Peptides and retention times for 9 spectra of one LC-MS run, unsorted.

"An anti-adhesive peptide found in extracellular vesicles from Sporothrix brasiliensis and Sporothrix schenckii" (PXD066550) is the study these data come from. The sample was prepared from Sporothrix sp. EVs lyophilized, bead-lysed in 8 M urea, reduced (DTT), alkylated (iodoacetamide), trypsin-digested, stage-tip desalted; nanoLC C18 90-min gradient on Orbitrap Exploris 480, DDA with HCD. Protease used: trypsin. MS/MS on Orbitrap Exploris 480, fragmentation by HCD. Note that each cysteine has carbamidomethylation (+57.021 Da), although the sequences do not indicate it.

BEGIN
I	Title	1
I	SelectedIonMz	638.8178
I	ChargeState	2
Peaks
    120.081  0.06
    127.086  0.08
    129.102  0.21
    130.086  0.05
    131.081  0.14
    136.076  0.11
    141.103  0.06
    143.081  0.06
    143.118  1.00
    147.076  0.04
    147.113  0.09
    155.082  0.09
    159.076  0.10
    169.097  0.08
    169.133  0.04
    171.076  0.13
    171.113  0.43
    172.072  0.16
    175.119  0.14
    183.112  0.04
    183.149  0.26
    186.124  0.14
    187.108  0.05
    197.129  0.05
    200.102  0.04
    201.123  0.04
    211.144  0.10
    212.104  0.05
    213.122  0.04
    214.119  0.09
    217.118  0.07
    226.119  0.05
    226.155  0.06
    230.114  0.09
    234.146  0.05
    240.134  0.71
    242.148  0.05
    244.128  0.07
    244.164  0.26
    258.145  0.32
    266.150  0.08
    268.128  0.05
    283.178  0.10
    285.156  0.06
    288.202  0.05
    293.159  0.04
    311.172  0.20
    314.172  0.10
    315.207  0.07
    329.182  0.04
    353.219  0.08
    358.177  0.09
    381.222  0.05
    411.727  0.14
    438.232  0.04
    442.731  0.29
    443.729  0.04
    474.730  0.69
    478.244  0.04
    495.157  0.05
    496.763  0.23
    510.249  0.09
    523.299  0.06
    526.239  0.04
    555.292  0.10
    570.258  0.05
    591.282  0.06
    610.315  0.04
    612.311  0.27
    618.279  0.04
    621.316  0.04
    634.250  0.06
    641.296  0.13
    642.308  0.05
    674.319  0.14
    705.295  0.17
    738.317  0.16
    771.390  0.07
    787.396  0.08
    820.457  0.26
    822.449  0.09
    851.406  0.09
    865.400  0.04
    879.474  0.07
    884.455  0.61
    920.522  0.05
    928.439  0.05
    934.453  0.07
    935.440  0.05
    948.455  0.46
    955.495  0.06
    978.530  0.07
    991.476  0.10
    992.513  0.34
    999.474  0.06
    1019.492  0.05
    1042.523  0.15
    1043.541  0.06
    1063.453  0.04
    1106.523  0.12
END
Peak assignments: 147.113 -> y1 +K, 244.164 -> y2 +P, 315.207 -> y3 +A, 591.282 -> y5 +M[Oxidation]E, 738.317 -> y6 +M[Oxidation], 851.406 -> y7 +I, 948.455 -> y8 +P, 474.730 -> y8++, 1019.492 -> y9 +A, 510.249 -> y9++, 1106.523 -> y10 +S, 171.113 -> b2 +GI, 258.145 -> b3 +S, 329.182 -> b4 +A, 129.102 -> y1-H2O, 130.086 -> y1-NH3, 226.155 -> y2-H2O, 674.319 -> y6-CH4SO, 884.455 -> y8-CH4SO, 442.731 -> y8-CH4SO++, 955.495 -> y9-CH4SO, 1042.523 -> y10-CH4SO, 240.134 -> b3-H2O, 311.172 -> b4-H2O, 143.118 -> a2, 495.157 -> internal-M[Oxidation]M[Oxidation]EA, 705.295 -> internal-PIM[Oxidation]M[Oxidation]EA
Rank 1: GISAPIM[Oxidation]M[Oxidation]EAPK (0.99)
Elution time: 39.0 minutes

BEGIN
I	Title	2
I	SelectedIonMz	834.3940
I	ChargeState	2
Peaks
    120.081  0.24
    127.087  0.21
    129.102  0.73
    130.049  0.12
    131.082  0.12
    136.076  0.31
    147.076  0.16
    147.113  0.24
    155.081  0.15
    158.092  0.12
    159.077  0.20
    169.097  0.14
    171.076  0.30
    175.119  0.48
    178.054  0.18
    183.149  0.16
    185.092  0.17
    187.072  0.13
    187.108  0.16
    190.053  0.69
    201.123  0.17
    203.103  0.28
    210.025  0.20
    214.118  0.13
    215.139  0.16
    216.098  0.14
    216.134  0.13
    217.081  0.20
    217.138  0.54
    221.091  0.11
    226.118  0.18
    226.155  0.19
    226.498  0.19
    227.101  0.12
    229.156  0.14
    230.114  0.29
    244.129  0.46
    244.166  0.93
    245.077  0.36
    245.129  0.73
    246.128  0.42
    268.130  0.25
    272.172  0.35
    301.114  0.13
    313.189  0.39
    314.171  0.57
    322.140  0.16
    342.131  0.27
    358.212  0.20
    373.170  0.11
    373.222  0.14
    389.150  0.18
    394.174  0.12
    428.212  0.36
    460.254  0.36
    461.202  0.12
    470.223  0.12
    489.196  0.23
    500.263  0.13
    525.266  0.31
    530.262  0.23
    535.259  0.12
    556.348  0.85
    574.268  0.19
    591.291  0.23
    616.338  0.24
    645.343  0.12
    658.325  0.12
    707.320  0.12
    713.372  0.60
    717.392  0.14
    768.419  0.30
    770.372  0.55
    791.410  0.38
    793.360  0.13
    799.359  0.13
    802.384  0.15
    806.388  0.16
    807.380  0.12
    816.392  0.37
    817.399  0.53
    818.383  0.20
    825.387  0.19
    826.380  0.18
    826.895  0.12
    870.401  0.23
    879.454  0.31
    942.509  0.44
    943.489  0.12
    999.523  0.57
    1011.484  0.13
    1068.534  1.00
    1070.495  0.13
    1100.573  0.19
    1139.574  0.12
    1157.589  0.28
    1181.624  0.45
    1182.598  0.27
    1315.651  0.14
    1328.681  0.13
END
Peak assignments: 175.119 -> y1 +R, 272.172 -> y2 +P, 373.222 -> y3 +T, 460.254 -> y4 +S, 616.338 -> y6 +GV, 717.392 -> y7 +T, 942.509 -> y9 +PQ, 999.523 -> y10 +G, 500.263 -> y10++, 1100.573 -> y11 +T, 1157.589 -> y12 +G, 1315.651 -> y14 +GT, 658.325 -> y14++, 190.053 -> b1 +[Acetyl]-M[Oxidation], 158.092 -> y1-NH3, 1139.574 -> y12-H2O, 825.387 -> parent-H2O++, 136.076 -> immonium Y
Rank 1: [Acetyl]-M[Oxidation]YGTGTGPQTGVSTPR (0.99)
Elution time: 43.4 minutes

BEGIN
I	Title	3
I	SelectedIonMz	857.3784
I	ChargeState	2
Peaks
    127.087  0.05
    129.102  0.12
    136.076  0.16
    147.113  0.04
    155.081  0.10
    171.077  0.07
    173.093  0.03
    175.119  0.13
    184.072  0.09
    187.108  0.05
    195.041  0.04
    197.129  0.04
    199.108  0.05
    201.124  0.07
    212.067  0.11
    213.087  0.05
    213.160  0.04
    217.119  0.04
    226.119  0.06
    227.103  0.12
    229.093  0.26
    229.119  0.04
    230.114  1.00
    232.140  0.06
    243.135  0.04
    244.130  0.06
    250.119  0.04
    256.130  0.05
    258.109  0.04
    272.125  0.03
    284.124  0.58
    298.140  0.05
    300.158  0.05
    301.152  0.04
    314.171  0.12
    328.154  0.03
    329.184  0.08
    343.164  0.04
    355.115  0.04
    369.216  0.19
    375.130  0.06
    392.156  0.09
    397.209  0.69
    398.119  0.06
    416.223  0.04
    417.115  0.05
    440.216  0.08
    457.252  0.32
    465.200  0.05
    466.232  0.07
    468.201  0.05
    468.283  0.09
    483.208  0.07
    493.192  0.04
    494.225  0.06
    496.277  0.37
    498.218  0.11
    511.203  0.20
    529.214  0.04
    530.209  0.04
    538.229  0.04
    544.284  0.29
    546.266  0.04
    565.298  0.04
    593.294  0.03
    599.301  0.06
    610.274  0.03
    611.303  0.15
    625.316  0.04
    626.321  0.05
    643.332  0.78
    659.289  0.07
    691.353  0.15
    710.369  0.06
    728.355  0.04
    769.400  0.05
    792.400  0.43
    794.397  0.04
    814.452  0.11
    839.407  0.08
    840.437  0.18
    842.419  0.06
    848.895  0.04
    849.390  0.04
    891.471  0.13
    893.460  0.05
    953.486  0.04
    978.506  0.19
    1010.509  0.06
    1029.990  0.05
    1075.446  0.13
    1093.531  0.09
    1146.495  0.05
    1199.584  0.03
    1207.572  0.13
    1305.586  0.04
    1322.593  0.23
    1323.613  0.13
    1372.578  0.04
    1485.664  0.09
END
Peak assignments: 175.119 -> y1 +R, 232.140 -> y2 +G, 457.252 -> y4 +PQ, 544.284 -> y5 +S, 691.353 -> y6 +F, 792.400 -> y7 +T, 891.471 -> y8 +V, 978.506 -> y9 +S, 1093.531 -> y10 +D, 1207.572 -> y11 +N, 1322.593 -> y12 +D, 1485.664 -> y13 +Y, 229.093 -> b2 +NN, 392.156 -> b3 +Y, 212.067 -> b2-NH3, 375.130 -> b3-NH3, 136.076 -> immonium Y
Rank 1: NNYDNDSVTFSPQGR (0.99)
Elution time: 46.1 minutes

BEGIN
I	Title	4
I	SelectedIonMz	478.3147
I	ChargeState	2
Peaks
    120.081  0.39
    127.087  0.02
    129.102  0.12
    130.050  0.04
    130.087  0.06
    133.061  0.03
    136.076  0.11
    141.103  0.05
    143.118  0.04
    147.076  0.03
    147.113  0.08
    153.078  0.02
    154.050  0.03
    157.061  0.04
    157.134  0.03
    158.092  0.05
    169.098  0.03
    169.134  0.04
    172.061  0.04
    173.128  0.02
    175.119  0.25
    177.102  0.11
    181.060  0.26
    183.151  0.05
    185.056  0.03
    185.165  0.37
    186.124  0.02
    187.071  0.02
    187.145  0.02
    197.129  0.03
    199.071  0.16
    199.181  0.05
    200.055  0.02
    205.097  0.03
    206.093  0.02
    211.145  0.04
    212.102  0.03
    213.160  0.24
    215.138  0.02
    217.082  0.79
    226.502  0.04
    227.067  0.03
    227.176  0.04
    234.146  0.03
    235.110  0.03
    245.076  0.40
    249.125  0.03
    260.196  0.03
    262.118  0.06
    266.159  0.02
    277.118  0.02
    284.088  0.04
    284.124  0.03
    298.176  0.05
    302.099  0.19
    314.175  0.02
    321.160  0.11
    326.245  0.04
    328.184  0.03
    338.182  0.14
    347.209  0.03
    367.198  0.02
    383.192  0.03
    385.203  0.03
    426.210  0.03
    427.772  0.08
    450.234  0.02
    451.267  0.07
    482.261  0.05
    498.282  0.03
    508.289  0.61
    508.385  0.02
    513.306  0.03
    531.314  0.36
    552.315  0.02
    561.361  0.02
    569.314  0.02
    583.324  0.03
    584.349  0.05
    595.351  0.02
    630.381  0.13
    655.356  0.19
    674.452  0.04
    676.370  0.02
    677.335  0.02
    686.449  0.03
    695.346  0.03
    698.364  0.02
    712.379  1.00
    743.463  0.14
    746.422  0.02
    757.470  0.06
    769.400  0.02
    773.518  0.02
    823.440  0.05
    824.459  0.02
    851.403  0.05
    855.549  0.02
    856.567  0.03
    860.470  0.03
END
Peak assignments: 147.113 -> y1 +K, 234.146 -> y2 +S, 531.314 -> y5 +PIS, 266.159 -> y5++, 630.381 -> y6 +V, 743.463 -> y7 +I, 856.567 -> y8 +L, 213.160 -> b2 +VL, 326.245 -> b3 +I, 129.102 -> y1-H2O, 130.087 -> y1-NH3, 513.306 -> y5-H2O, 185.165 -> a2
Rank 1: VLIVPISSK (0.99)
Elution time: 53.9 minutes

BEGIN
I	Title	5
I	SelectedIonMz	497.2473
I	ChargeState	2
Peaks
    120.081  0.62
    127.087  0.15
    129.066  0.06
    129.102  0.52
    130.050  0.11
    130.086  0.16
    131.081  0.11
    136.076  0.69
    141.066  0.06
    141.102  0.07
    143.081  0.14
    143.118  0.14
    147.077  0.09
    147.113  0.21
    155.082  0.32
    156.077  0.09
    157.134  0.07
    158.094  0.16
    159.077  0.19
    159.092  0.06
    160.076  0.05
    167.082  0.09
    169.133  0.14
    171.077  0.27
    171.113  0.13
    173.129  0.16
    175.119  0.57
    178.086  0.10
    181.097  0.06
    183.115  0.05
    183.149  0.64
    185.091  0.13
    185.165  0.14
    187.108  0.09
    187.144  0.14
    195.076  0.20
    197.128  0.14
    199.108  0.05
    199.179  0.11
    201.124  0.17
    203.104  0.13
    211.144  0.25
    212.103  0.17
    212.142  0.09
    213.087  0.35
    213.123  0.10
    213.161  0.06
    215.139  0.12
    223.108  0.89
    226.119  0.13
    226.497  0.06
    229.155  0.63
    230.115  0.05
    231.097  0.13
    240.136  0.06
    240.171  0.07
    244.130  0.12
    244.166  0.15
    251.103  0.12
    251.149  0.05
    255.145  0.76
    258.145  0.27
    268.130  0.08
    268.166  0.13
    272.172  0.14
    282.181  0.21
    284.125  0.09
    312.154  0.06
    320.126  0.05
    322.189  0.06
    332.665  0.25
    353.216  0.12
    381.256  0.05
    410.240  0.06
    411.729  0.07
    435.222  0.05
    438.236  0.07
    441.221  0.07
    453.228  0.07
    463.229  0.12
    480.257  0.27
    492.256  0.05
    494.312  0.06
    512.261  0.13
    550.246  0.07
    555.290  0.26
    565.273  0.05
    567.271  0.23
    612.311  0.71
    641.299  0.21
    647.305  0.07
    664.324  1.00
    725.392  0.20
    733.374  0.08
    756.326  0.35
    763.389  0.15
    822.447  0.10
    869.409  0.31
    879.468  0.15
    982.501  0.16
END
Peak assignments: 175.119 -> y1 +R, 322.189 -> y2 +F, 453.228 -> y3 +M, 567.271 -> y4 +N, 664.324 -> y5 +P, 332.665 -> y5++, 763.389 -> y6 +V, 231.097 -> b2 +ET, 158.094 -> y1-NH3, 550.246 -> y4-NH3, 213.087 -> b2-H2O, 312.154 -> b3-H2O, 203.104 -> a2, 120.081 -> immonium F
Rank 1: ETVPNMFR (0.99)
Elution time: 53.6 minutes

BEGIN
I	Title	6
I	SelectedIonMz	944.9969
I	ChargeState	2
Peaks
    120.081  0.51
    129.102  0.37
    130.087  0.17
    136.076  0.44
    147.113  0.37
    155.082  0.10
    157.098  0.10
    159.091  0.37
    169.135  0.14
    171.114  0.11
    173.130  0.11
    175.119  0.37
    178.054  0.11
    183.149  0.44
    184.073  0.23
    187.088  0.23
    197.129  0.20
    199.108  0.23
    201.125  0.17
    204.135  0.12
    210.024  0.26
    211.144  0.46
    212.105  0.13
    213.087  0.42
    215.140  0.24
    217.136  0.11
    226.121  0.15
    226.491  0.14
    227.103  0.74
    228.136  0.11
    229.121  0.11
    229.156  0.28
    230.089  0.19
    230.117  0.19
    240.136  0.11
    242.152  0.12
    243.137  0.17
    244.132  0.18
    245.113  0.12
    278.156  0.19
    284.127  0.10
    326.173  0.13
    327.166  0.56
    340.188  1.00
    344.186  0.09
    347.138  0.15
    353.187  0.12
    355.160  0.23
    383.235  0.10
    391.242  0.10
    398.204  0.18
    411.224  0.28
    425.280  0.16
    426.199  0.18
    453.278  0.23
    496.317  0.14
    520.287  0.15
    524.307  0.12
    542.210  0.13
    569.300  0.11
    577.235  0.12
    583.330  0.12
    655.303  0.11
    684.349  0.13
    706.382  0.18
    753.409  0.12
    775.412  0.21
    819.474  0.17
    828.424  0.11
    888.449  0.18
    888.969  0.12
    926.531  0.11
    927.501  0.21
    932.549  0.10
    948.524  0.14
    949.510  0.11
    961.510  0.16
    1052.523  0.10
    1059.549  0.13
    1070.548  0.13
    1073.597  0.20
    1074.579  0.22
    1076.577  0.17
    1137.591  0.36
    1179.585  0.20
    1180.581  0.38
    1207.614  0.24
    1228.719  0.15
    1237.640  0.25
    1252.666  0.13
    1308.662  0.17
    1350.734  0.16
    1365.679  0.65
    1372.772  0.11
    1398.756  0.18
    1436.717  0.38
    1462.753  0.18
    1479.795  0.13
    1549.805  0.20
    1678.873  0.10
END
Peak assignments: 147.113 -> y1 +K, 278.156 -> y2 +M, 391.242 -> y3 +L, 520.287 -> y4 +E, 706.382 -> y6 +SV, 819.474 -> y7 +L, 948.524 -> y8 +E, 1076.577 -> y9 +Q, 1207.614 -> y10 +M, 1308.662 -> y11 +T, 1365.679 -> y12 +G, 1436.717 -> y13 +A, 1549.805 -> y14 +L, 775.412 -> y14++, 1678.873 -> y15 +E, 888.449 -> y16++ +P, 211.144 -> b2 +LP, 340.188 -> b3 +E, 453.278 -> b4 +L, 524.307 -> b5 +A, 129.102 -> y1-H2O, 130.087 -> y1-NH3, 1059.549 -> y9-NH3, 1052.523 -> b10-H2O, 183.149 -> a2, 425.280 -> a4, 496.317 -> a5, 212.105 -> internal-AGT-H2O, 230.117 -> internal-AGT, 242.152 -> internal-LAG, 411.224 -> internal-PELA, 569.300 -> internal-PELAGT
Rank 1: LPELAGTMQELSVELMK (0.99)
Elution time: 93.8 minutes

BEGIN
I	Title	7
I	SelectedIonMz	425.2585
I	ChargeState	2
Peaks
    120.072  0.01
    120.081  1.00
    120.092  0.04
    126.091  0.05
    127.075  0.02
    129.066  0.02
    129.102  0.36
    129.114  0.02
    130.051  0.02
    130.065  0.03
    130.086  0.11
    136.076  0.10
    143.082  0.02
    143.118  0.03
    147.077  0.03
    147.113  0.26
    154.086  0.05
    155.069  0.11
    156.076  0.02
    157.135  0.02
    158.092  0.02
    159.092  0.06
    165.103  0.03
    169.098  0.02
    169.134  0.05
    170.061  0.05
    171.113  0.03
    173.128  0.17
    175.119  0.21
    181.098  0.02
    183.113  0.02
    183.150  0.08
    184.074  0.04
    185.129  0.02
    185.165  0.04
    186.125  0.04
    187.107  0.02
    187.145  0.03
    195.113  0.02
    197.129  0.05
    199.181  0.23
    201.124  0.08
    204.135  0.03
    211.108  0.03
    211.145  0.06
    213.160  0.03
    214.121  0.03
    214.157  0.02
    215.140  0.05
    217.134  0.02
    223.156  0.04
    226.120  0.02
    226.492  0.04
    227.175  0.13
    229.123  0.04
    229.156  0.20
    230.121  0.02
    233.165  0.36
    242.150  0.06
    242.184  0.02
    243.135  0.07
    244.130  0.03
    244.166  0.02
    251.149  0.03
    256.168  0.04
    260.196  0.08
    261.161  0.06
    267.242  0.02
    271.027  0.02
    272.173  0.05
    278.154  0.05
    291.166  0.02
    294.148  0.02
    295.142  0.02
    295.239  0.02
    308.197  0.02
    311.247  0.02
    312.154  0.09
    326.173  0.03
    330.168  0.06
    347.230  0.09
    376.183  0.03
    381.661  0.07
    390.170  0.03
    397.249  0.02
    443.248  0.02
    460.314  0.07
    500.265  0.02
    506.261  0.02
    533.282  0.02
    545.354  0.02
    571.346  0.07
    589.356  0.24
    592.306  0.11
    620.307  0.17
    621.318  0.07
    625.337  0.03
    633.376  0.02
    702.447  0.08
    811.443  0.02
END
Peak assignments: 147.113 -> y1 +K, 260.196 -> y2 +I, 347.230 -> y3 +S, 460.314 -> y4 +L, 589.356 -> y5 +E, 702.447 -> y6 +I, 261.161 -> b2 +FI, 129.102 -> y1-H2O, 130.086 -> y1-NH3, 571.346 -> y5-H2O, 233.165 -> a2, 312.154 -> internal-ELS-H2O, 330.168 -> internal-ELS, 443.248 -> internal-IELS, 120.081 -> immonium F
Rank 1: FIELSIK (0.99)
Elution time: 63.6 minutes

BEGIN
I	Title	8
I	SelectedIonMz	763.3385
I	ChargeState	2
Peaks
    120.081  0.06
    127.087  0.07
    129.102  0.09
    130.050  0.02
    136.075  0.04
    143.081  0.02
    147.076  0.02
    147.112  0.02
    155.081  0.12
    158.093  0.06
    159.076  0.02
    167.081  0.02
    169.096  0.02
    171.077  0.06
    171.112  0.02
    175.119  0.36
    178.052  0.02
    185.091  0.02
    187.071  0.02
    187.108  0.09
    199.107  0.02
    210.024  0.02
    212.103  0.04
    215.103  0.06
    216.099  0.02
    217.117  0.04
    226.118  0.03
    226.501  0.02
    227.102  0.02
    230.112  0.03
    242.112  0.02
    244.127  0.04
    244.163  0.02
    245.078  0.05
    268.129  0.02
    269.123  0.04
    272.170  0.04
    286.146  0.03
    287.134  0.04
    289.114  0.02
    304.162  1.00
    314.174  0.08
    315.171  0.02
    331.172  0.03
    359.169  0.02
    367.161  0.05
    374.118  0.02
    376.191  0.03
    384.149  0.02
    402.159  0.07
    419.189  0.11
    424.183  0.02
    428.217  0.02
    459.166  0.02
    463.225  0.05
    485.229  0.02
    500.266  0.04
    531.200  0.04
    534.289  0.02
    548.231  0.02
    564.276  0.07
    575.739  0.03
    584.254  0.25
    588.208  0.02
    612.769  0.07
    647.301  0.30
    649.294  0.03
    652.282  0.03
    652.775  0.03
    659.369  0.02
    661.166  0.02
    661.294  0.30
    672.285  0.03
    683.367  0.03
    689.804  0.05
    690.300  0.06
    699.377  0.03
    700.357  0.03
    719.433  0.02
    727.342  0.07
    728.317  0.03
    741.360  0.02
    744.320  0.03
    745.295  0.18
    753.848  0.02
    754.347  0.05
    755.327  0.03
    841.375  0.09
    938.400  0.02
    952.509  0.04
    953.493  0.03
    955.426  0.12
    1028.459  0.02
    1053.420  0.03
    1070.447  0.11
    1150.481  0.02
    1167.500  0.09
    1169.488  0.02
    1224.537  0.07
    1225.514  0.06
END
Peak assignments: 175.119 -> y1 +R, 376.191 -> y4 +GSG, 463.225 -> y5 +S, 564.276 -> y6 +T, 727.342 -> y7 +Y, 1070.447 -> y10 +NND, 1167.500 -> y11 +P, 584.254 -> y11++, 1224.537 -> y12 +G, 612.769 -> y12++, 661.294 -> y13++ +P, 689.804 -> y14++ +G, 359.169 -> b4, 1150.481 -> b11, 158.093 -> y1-NH3, 938.400 -> y9-H2O, 1053.420 -> y10-NH3, 575.739 -> y11-NH3++, 652.282 -> y13-H2O++, 652.775 -> y13-NH3++, 212.103 -> internal-GPG, 269.123 -> internal-GPN, 289.114 -> internal-SGSG, 120.081 -> immonium F, 136.075 -> immonium Y, 690.300 -> y14++ isotope
Rank 1: FGPGPNNDYTSGSGR (0.99)
Elution time: 36.9 minutes

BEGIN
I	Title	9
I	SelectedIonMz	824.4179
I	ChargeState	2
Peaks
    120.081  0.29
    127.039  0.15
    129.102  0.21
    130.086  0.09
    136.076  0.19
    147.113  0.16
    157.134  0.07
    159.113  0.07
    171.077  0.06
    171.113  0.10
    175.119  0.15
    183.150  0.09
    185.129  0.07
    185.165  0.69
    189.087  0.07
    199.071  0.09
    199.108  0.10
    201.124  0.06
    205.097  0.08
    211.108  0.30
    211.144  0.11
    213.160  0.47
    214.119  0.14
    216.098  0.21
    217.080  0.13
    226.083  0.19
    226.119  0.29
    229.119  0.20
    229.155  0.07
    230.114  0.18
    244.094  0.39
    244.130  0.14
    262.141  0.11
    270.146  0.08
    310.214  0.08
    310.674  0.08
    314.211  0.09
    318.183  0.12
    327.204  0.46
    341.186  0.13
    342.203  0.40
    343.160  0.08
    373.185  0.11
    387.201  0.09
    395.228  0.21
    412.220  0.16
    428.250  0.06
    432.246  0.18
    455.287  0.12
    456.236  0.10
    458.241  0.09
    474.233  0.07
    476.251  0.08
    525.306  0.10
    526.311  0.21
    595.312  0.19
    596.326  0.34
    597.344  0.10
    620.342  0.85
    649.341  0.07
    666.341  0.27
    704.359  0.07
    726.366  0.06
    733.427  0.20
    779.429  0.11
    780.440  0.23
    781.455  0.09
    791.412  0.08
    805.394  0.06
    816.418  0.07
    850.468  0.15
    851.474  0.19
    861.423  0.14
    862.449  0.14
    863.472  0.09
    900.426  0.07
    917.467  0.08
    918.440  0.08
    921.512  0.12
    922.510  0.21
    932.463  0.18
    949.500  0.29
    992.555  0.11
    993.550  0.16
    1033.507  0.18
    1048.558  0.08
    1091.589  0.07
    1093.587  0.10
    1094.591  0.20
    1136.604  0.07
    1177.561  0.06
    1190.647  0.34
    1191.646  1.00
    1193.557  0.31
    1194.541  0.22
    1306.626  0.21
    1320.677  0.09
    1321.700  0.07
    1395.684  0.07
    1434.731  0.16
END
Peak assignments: 175.119 -> y1 +R, 526.311 -> y4 +HTI, 861.423 -> y7 +GYD, 932.463 -> y8 +A, 1033.507 -> y9 +T, 1306.626 -> y11 +LC, 229.119 -> b2 +[Acetyl]-SV, 342.203 -> b3 +I, 455.287 -> b4 +L, 211.108 -> b2-H2O, 201.124 -> a2, 314.211 -> a3, 136.076 -> immonium Y
Rank 1: [Acetyl]-SVILCTAGYDHTIR (0.90)
Apparently also in the isolation window: IVNEPTAAAIAYGLDK (2+, m/z 823.45): 147.113 -> y1, 213.160 -> b2, 262.141 -> y2, 327.204 -> b3, 432.246 -> y4, 595.312 -> y5, 779.429 -> y7, 850.468 -> y8, 921.512 -> y9, 1093.587 -> y11, 1190.647 -> y12
Elution time: 76.2 minutes